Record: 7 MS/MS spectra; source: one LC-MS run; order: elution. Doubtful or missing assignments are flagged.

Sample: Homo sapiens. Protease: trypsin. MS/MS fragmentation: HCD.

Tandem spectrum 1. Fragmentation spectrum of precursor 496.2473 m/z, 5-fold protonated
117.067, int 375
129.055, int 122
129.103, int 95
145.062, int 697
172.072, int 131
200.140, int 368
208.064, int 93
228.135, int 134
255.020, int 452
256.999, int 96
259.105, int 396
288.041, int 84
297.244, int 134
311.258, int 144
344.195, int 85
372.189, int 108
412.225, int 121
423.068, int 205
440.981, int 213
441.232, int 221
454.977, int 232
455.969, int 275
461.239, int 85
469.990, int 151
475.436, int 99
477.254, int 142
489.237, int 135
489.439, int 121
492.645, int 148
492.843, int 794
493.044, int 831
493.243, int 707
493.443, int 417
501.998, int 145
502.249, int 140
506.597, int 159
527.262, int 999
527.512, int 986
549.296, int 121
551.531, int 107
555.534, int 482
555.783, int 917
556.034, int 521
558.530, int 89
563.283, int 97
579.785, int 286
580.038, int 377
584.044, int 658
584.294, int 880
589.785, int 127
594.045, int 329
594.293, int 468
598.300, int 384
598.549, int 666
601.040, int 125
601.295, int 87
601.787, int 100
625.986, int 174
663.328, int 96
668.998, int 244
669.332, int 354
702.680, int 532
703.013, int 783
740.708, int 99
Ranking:
* SGNLTEDDKHNNAKYAVSMARR 90%
Mods: none | Bond coverage: 8 of 21 | Neutral mass: 2476.200 Da
Annotation:
117.067	a2
145.062	b2
259.105	b3
344.195	a4
372.189	b4
477.254	y8^2
492.645	p-18^5
492.843	p-17^5
493.044	p-17^5 iso1
493.243	p-17^5 iso2
493.443	p-17^5 iso3
506.597	y13^3
549.296	y14^3
625.986	y16^3
668.998	y17^3
669.332	y17^3 iso1
702.680	y18^3
703.013	y18^3 iso1

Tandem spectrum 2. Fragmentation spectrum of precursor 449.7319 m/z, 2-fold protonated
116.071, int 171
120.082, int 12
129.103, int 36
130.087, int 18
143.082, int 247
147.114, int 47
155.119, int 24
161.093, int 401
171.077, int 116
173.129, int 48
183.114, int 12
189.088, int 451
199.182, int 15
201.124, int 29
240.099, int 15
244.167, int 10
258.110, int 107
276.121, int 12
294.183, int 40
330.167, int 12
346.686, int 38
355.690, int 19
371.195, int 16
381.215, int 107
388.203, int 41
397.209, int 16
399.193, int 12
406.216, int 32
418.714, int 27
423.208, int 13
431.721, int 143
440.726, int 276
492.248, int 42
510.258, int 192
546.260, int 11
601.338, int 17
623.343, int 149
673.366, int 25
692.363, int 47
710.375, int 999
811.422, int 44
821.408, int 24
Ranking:
* STSIQ(deam)SFK 99%
Mods: deamidation on Q5 | Bond coverage: 7 of 7 | Neutral mass: 897.449 Da
Annotation:
120.082	Imm-F
129.103	y1-18
130.087	y1-17
147.114	y1
161.093	a2
171.077	b2-18
173.129	internal SI-28
183.114	internal SI-18
189.088	b2
201.124	internal SI
258.110	b3-18
276.121	b3
294.183	y2
330.167	internal SIQ(deam)
346.686	y6-18^2
355.690	y6^2
371.195	b4-18
381.215	y3
397.209	y7-18^2
406.216	y7^2
440.726	p-18^2
492.248	y4-18
510.258	y4
623.343	y5
692.363	y6-18
710.375	y6
811.422	y7

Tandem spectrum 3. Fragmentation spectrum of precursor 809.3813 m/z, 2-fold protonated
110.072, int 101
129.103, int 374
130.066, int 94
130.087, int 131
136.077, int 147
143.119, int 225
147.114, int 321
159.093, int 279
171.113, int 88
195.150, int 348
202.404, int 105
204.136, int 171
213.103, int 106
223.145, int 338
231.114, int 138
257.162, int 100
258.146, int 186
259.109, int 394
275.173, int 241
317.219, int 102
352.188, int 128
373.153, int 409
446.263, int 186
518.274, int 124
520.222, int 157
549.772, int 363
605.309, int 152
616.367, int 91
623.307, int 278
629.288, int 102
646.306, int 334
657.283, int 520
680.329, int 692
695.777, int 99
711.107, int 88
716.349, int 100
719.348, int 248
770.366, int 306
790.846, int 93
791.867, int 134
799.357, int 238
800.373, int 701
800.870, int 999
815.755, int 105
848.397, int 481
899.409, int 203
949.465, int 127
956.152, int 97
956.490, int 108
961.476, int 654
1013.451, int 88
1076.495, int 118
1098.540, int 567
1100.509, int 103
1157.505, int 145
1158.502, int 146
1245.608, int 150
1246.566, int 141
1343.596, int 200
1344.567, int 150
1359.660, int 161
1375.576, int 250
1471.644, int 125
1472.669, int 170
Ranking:
* WAN(deam)FHLENSGWQK 99%
Mods: deamidation on N3 | Bond coverage: 11 of 12 | Neutral mass: 1616.748 Da
Annotation:
110.072	Imm-H
129.103	y1-18
130.087	y1-17
147.114	y1
159.093	Imm-W
257.162	y2-18
258.146	y2-17
275.173	y2
373.153	b3
518.274	y4
520.222	b4
549.772	y9^2
605.309	y5
623.307	y10^2
629.288	a5
657.283	b5
716.349	y12^2
719.348	y6
770.366	b6
800.373	p-18^2
800.870	p-17^2
848.397	y7
899.409	b7
961.476	y8
1013.451	b8
1098.540	y9
1157.505	b10
1158.502	b10 iso1
1245.608	y10
1343.596	b11
1471.644	b12

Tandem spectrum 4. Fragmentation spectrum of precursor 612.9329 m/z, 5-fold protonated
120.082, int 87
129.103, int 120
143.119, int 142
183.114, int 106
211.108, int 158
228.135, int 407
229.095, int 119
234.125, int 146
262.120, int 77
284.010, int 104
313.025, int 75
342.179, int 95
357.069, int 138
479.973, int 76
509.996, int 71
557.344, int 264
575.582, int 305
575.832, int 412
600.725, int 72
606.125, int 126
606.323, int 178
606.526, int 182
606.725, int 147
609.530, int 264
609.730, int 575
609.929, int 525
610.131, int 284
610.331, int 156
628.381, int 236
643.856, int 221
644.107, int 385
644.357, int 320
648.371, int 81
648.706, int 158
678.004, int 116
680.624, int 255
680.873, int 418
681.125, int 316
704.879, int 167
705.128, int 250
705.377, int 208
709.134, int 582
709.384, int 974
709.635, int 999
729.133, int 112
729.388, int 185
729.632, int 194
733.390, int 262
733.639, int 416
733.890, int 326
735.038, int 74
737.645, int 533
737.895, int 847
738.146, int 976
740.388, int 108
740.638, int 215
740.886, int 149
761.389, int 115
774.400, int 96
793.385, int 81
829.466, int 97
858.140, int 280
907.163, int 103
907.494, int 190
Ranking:
* INNFSADIKDSKAYFHLLNQIAPKGQK 60%
* anything else 40%
Neutral mass: 3059.628 Da
Annotation:
120.082	Imm-F
129.103	y1-18
211.108	b2-17
228.135	b2
342.179	b3
557.344	y5
609.530	p-17^5
609.730	p-17^5 iso1
609.929	p-17^5 iso2
610.131	p-17^5 iso3
628.381	y6
648.371	y17^3
648.706	y17^3 iso1
858.140	y23^3
907.163	y24^3
907.494	y24^3 iso1

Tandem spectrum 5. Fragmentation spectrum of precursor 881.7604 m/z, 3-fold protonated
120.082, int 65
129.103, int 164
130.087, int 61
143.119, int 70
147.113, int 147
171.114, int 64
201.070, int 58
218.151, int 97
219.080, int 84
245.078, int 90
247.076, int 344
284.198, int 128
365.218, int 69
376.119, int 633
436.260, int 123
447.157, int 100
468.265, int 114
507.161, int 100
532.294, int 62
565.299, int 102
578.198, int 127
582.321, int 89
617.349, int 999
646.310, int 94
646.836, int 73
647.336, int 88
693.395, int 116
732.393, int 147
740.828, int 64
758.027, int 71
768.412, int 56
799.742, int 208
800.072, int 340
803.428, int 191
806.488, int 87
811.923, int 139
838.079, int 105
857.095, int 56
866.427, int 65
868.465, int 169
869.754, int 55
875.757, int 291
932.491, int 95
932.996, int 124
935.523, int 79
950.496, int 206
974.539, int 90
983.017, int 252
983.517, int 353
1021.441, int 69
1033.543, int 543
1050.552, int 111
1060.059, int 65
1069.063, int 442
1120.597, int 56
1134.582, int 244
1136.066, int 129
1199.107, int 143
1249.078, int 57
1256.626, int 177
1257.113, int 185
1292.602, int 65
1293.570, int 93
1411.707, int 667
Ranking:
* MDEMATTQISKDELDELKEAFAK 99%
Mods: none | Bond coverage: 21 of 22 | Neutral mass: 2642.259 Da
Annotation:
120.082	Imm-F
129.103	y1-18
130.087	y1-17
147.113	y1
218.151	y2
219.080	a2
245.078	internal DE
247.076	b2
365.218	y3
376.119	b3
436.260	y4
447.157	internal DEMA
468.265	y8^2
507.161	b4
565.299	y5
578.198	b5
582.321	y10^2
646.836	y11^2
647.336	y11^2 iso1
693.395	y6
740.828	b13^2
768.412	y13^2
799.742	y21^3
800.072	y21^3 iso1
806.488	y7
811.923	y14^2
838.079	y22^3
868.465	y15^2
875.757	p-18^3
932.491	y16^2
932.996	y16^2 iso1
935.523	y8
983.017	y17^2
983.517	y17^2 iso1
1021.441	b9
1033.543	y18^2
1050.552	y9
1060.059	y19-18^2
1069.063	y19^2
1134.582	y20^2
1199.107	y21^2
1249.078	b22^2
1256.626	y22^2

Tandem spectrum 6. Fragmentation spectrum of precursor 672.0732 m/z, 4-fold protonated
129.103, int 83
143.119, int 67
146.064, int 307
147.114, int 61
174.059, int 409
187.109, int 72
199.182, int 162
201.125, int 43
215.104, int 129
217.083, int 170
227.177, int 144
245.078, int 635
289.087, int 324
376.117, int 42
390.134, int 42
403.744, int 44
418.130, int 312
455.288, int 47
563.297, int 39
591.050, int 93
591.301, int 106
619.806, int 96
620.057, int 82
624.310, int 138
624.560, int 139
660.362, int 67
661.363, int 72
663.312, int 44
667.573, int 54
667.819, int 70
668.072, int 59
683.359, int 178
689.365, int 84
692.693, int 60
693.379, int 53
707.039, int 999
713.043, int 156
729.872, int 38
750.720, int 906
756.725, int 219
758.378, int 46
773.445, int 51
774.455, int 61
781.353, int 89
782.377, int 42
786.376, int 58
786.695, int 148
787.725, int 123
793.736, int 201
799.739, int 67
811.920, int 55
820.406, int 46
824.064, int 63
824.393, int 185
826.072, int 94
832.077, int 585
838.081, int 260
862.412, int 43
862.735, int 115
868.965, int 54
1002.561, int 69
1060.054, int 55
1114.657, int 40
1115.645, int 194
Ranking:
* (ac)-MDEMATTQISKDELDELKEAFAK 90%
Mods: acetylation on the N-terminus | Bond coverage: 8 of 22 | Neutral mass: 2684.264 Da
Annotation:
129.103	y1-18
146.064	a1
147.114	y1
174.059	b1
201.125	y2-17
289.087	b2
376.117	internal DEM
390.134	a3
403.744	y7^2
418.130	b3
667.573	p-18^4
667.819	p-17^4
668.072	p-17^4 iso1
689.365	y18^3
713.043	y19^3
756.725	y20^3
799.739	y21^3
811.920	y14^2
838.081	y22^3
1060.054	y19-18^2

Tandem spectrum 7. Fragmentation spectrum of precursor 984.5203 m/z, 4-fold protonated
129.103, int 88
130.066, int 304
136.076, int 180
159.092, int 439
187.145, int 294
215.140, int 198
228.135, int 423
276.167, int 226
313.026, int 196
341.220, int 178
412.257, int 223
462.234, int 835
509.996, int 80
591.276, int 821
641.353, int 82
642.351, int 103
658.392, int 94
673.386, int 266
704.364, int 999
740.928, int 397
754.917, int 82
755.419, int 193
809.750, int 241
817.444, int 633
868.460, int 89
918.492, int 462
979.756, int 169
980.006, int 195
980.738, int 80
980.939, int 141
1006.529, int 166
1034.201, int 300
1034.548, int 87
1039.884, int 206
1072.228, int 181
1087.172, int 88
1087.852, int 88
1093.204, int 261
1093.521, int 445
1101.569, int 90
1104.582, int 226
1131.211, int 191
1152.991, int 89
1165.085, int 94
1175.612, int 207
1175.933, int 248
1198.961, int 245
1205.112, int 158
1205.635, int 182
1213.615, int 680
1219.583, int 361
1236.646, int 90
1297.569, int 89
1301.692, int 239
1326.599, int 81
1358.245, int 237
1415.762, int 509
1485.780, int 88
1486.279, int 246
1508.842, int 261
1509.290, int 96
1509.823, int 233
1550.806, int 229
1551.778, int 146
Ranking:
* LNLAFVANLFNKYPALTKPENQDIDWTLLEGETR with an M+1 precursor 90%
Mods: none | Bond coverage: 16 of 33 | Neutral mass: 3934.052 Da (M+1 peak)
Annotation:
136.076	Imm-Y
159.092	Imm-W
187.145	internal LT-28
215.140	internal LT
228.135	b2
276.167	y2
341.220	b3
412.257	b4
462.234	y4
591.276	y5
658.392	b6
673.386	b12^2
704.364	y6
754.917	b13^2
755.419	b13^2 iso1
817.444	y7
918.492	y8
979.756	p-18^4
980.006	p-17^4
1039.884	b27^3
1104.582	y9
1165.085	y20^2
1205.112	y21-17^2
1213.615	y21^2
1219.583	y10
1301.692	b23^2
1358.245	b24^2
1415.762	b25^2
1508.842	b13
1550.806	b27-17^2